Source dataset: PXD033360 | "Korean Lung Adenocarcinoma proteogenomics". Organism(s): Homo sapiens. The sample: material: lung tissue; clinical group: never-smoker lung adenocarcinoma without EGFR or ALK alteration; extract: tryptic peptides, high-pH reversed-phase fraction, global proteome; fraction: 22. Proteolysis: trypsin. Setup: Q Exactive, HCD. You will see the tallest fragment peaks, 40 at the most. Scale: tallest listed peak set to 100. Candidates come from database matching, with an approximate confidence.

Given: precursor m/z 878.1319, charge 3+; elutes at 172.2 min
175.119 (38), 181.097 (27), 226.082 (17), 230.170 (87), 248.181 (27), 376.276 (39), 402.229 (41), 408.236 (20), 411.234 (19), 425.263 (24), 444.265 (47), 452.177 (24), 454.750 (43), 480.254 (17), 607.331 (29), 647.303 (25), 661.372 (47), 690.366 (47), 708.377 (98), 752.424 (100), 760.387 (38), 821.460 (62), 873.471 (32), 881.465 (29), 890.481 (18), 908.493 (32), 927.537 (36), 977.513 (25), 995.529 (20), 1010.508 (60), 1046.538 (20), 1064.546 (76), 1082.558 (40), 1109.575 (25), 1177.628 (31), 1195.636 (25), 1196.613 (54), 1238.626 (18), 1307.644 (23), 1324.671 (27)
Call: (tmt)-VDYTLSSSLLQSVEEPMVHLR (0.99)
Theoretical neutral mass: 2631.3781 Da; Precursor error: -1.6 ppm; Share of listed intensity explained: 69%; Taxon: Homo sapiens; Stretches of unproven order: V1-D2, P16-V18, H19-L20
Explained peaks: {"175.12": "y1+", "230.17": "intact tag", "408.24": "y3-NH3+", "425.26": "y3+", "444.27": "b2+", "607.33": "b3+", "690.37": "b4-H2O+", "708.38": "b4+", "752.42": "y6+", "821.46": "b5+", "881.47": "y7+", "890.48": "b6-H2O+", "908.49": "b6+", "977.51": "b7-H2O+", "995.53": "b7+", "1010.51": "y8+", "1064.55": "b8-H2O+", "1082.56": "b8+", "1109.58": "y9+", "1177.63": "b9-H2O+", "1195.64": "b9+", "1196.61": "y10+", "1307.64": "y11-NH3+", "1324.67": "y11+"}